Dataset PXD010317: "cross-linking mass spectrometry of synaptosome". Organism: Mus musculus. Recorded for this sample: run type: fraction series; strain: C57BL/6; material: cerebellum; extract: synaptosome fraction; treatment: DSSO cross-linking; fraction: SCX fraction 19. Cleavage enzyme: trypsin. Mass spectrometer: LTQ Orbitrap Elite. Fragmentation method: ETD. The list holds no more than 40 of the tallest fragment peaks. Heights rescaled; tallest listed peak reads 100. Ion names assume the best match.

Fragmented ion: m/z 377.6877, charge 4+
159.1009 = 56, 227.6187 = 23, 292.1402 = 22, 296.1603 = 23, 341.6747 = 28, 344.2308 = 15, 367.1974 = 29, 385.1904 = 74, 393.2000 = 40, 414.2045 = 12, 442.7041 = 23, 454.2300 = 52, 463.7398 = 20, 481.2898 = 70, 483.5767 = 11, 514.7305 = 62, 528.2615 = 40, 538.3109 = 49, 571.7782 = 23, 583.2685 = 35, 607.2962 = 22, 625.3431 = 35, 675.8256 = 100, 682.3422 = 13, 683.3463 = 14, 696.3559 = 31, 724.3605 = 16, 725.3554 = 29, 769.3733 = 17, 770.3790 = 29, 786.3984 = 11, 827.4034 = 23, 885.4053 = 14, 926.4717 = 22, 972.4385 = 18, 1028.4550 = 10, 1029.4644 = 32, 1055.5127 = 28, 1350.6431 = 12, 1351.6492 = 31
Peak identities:
z1 159.10
z4 2+ 227.62
z5 2+ 292.14
z2 296.16
z6 2+ 341.67
c3 344.23
z3 367.20
z7 2+ 385.19
c8 2+ 414.20
z8 2+ 442.70
z4 454.23
c9 2+ 463.74
c4 481.29
z10 2+ 514.73
c10 2+ 528.26
c5 538.31
c11 2+ 571.78
z5 583.27
c12 2+ 607.30
c6 625.34
c13 2+ 675.83
z6 682.34
z6+H 683.35
z7 769.37
z7+H 770.38
c8 827.40
z8+H 885.41
c9 926.47
z9+H 972.44
z10 1028.46
z10+H 1029.46
c10 1055.51
c13 1350.64
Sequence: NVIHGSDSVESAHR [99%]
Modifications: none; Matched intensity: 86%; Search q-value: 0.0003; Order taken from the database: N1-I3